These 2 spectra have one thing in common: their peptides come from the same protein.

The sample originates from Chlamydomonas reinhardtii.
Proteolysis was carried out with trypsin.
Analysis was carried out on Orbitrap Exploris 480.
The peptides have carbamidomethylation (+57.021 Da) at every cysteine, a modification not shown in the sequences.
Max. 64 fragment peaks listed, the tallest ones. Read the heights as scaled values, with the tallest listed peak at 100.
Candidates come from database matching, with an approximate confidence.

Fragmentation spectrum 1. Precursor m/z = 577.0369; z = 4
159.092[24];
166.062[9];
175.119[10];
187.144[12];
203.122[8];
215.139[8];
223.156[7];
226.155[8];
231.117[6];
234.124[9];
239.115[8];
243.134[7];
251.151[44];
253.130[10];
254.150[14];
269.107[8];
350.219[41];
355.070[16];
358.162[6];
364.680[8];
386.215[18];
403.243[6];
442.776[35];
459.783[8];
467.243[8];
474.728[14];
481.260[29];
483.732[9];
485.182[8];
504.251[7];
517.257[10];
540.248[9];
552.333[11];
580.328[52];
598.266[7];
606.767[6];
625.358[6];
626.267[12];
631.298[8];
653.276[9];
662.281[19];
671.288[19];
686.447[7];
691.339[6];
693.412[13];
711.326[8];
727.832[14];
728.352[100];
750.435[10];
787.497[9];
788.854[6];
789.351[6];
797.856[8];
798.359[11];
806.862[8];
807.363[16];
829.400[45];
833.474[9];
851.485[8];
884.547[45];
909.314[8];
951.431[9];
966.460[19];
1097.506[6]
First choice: LHVMVLGTLEDMHTPNMGGPR
ID confidence: 0.99
Peak assignments:
y1 175.119
internal-TL-CO 187.144
internal-VM-CO 203.122
internal-TL 215.139
a2 223.156
internal-VM 231.117
internal-HT 239.115
internal-LE 243.134
b2 251.151
internal-MH 269.107
b3 350.219
internal-LED 358.162
y7 2+ 364.680
y4 386.215
internal-HVMV 467.243
y9-H2O 2+ 474.728
b4 481.260
y9 2+ 483.732
internal-DMHT 485.182
y5 517.257
y10-H2O 2+ 540.248
a5 552.333
b5 580.328
y11 2+ 606.767
y6 631.298
y12-H2O 2+ 662.281
y12 2+ 671.288
b6 693.412
y7-NH3 711.326
y13 2+ 727.832
y7 728.352
b7 750.435
y15-H2O 2+ 797.856
y15-NH3 2+ 798.359
y15 2+ 806.862
y8 829.400
b8-H2O 833.474
b8 851.485
y9 966.460
y10 1097.506

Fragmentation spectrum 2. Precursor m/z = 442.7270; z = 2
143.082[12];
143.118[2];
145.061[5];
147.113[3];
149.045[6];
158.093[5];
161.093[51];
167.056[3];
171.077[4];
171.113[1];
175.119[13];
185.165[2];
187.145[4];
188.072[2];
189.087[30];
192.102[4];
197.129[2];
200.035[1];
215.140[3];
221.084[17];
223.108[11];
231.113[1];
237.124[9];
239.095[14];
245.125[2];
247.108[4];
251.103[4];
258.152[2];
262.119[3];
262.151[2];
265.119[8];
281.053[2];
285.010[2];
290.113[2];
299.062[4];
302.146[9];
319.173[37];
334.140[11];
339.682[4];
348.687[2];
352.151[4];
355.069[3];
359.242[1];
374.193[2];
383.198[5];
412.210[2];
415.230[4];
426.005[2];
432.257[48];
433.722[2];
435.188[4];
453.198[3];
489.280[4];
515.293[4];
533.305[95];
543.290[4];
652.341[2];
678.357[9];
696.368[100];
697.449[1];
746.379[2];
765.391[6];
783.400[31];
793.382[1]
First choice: TSYTIGSR
ID confidence: 0.99
Peak assignments:
internal-IG-CO 143.118
internal-GS 145.061
y1-NH3 158.093
a2 161.093
b2-H2O 171.077
internal-IG 171.113
y1 175.119
internal-TI-CO 187.145
b2 189.087
internal-TI-H2O 197.129
internal-TI 215.140
internal-SY-CO 223.108
internal-YT-CO 237.124
y2-NH3 245.125
internal-YT-H2O 247.108
internal-SY 251.103
y5-H2O 2+ 258.152
y2 262.151
internal-YT 265.119
y3-NH3 302.146
y3 319.173
b3-H2O 334.140
y6-H2O 2+ 339.682
y6 2+ 348.687
b3 352.151
y7-H2O 2+ 383.198
y4-NH3 415.230
y4 432.257
prec-H2O 2+ 433.722
b4-H2O 435.188
b4 453.198
y5-H2O 515.293
y5 533.305
y6-H2O 678.357
y6 696.368
y7-H2O 765.391
y7 783.400

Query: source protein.
Ferroxidase-like protein (FOX1, Q8LL91).

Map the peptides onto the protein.
LHVMVLGTLEDMHTPNMGGPR (718-738), TSYTIGSR (842-849).

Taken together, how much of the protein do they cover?
Of 1142 residues, they cover 29 (3%).